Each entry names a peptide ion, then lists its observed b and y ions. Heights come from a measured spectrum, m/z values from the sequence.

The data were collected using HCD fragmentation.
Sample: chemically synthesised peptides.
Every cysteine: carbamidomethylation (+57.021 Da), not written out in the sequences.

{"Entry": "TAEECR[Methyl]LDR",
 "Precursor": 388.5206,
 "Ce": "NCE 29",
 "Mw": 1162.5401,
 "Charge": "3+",
 "masses": [173.092,175.119,287.177,290.146,367.192,403.230,431.714,496.235,531.753],
 "heights": [18,25,2,4,24,6,25,100,81],
 "ion": ["b2+","y1+","y4++","y2+","y5++","y3+","y6++","y7++","y8++"]}

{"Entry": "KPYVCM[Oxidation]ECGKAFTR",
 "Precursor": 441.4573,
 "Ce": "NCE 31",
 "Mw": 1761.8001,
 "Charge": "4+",
 "masses": [175.119,226.155,276.167,311.687,324.662,340.198,389.218,420.213,423.235,425.847,484.735,488.287,494.272,558.252,622.367,638.268,648.317,679.389,687.802,769.333,839.419,968.462],
 "heights": [26,43,26,4,4,17,70,83,48,22,43,100,91,70,17,35,26,43,4,4,22,17],
 "ion": ["y1+","b2+","y2+","y5++","b5++","y6++","b3+","y7++","y3+","y10+++","y8++","b4+","y4+","y9++","y5+","y10++","b5+","y6+","y11++","y12++","y7+","y8+"]}

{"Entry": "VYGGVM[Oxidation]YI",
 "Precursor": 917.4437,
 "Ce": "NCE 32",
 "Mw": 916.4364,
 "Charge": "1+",
 "masses": [132.102,263.139,295.165,320.160,377.182,442.201,476.250,541.269,623.286,655.312,786.349,818.375],
 "heights": [3,25,19,12,100,98,37,13,51,8,16,6],
 "ion": ["y1+","b2+","y2+","b3+","b4+","y3+","b5+","y4+","b6+","y6+","b7+","y7+"]}

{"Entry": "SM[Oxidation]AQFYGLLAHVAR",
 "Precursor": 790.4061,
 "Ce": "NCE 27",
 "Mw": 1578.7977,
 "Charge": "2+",
 "masses": [175.119,235.075,246.156,306.112,345.224,434.170,482.283,553.320,573.825,581.239,637.854,666.405,673.372,744.302,746.890,779.489,801.324,836.510,914.408,999.573,1027.492,1098.529,1146.642,1235.588,1274.700,1334.656,1345.738],
 "heights": [9,42,18,25,16,28,32,34,4,21,13,36,30,10,4,12,3,100,8,90,4,4,69,4,24,7,31],
 "ion": ["y1+","b2+","y2+","b3+","y3+","b4+","y4+","y5+","y10++","b5+","y11++","y6+","y12++","b6+","y13++","y7+","b7+","y8+","b8+","y9+","b9+","b10+","y10+","b11+","y11+","b12+","y12+"]}

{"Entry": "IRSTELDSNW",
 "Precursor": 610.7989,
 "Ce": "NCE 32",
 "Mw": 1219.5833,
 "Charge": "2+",
 "masses": [205.097,270.192,294.161,319.140,350.703,357.224,406.172,408.217,451.733,458.272,587.315,700.399,815.426,902.458,1016.501],
 "heights": [56,7,2,13,3,2,2,5,3,6,61,38,100,31,79],
 "ion": ["y1+","b2+","b5++","y2+","b6++","b3+","y3+","b7++","b8++","b4+","b5+","b6+","b7+","b8+","b9+"]}

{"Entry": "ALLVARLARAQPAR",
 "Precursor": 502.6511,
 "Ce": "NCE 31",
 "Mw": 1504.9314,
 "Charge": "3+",
 "masses": [175.119,185.128,298.213,441.767,482.824,542.305,582.372,604.870,661.412,666.417],
 "heights": [100,62,25,12,25,25,25,25,38,62],
 "ion": ["y1+","b2+","b3+","y8++","b9++","y5+","b11++","y11++","y12++","b13++"]}

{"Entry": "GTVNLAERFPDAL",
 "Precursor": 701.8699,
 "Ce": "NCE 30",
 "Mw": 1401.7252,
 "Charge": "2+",
 "masses": [132.102,159.076,203.139,258.145,372.188,415.219,421.230,424.219,485.272,516.280,556.309,562.287,636.323,718.388,841.453,847.431,918.468,988.521,1031.552,1145.595,1200.601,1271.638],
 "heights": [7,11,9,4,12,32,6,3,12,3,4,11,3,22,18,40,100,22,32,38,6,3],
 "ion": ["y1+","b2+","y2+","b3+","b4+","y4+","b8++","y7++","b5+","y9++","b6+","y5+","b12++","y6+","b8+","y7+","y8+","b9+","y9+","y10+","b11+","b12+"]}

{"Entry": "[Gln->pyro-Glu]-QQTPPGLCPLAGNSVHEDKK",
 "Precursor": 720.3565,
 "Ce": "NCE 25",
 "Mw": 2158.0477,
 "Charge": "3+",
 "masses": [147.113,240.098,275.208,341.146,507.254,542.773,647.841,656.336,705.357,727.856,784.398,812.909,861.436,909.962,960.486,1013.501,1084.538,1294.675],
 "heights": [8,32,16,29,3,5,16,5,5,24,8,11,74,100,11,5,3,3],
 "ion": ["y1+","b2+","y2+","b3+","y9++","y10++","y12++","y5+","b7+","y13++","y14++","y15++","y16++","y17++","y18++","y9+","y10+","y12+"]}